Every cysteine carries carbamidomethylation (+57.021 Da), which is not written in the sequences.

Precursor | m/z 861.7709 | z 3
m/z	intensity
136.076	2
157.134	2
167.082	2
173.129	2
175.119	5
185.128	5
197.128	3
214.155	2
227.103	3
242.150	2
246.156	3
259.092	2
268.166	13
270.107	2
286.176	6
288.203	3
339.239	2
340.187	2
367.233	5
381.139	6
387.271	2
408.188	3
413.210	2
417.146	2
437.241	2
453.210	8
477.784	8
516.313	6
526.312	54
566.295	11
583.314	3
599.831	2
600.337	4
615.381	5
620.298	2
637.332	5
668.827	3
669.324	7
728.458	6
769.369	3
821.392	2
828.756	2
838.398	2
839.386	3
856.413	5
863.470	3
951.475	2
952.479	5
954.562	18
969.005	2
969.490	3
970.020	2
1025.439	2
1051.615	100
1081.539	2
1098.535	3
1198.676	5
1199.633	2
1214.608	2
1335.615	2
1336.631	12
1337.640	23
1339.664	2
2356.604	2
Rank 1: QLNNLADSIEEGTM(ox)PPELVEVIR
ID confidence: 99%
Modified residues: oxidation on M14
Chemical formula: C110H183N29O40S
Calculated monoisotopic mass: 2582.2898 Da
Mass error: +0.4 ppm
Matched intensity: 67%
Cleavages seen: 14 of 22
From protein: Guanine nucleotide-binding protein G(t) subunit alpha-2 (GNAT2, P19087)
Position in protein: 106-128
Measured neutral mass: 2582.291 Da
Fragment matches: y1 (175.119) | y2 (288.203) | y3 (387.271) | y4 (516.313) | y5 (615.381) | y6 (728.458) | y8 (954.562) | y8^2+ (477.784) | y9 (1051.615) | y9^2+ (526.312) | y10^2+ (599.831) | b2 (242.150) | b5 (583.314) | b8 (856.413) | b9 (969.490) | b10 (1098.535) | b4-17 (453.210) | b5-17 (566.295) | b6-17 (637.332) | b8-18 (838.398) | b8-17 (839.386) | b9-18 (951.475) | b9-17 (952.479) | a2 (214.155) | int(LA-28) (157.134) | int(LA) (185.128) | int(PE) (227.103) | int(EE) (259.092) | int(PEL) (340.187) | int(NNLA) (413.210) | int(PPEL) (437.241)

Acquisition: The sample originates from Homo sapiens. The digestion used trypsin. For these spectra the fragmentation method was HCD.